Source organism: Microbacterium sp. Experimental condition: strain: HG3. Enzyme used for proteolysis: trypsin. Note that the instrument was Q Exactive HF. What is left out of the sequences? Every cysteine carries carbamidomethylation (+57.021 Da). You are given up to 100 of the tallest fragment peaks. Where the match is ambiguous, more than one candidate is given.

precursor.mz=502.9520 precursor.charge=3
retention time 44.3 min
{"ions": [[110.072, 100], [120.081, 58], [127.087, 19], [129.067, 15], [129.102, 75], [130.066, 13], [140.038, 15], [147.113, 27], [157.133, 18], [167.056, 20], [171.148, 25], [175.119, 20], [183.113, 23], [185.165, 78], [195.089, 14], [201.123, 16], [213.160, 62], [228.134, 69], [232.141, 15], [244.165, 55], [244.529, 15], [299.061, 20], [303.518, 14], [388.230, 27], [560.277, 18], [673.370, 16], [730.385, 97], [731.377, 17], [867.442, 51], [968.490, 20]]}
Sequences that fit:
#1 AGVLVVTHGLGDVNR [very high, 99%]
Formula: C65H111N21O20
Error: +1.8 ppm
Bond coverage: 8 of 14
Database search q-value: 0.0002
Precursor neutral mass: 1505.834 Da
Fragment ions:
ion	m/z
imm(H)	110.072
y7+	730.385
internal-VL-CO	185.165
b3+	228.134
internal-VL	213.160
y8+	867.442
y3+	388.230
internal-VT-H2O	183.113
y9+	968.490
y1+	175.119
y5+	560.277
internal-VT	201.123
b2+	129.067
internal-HG	195.089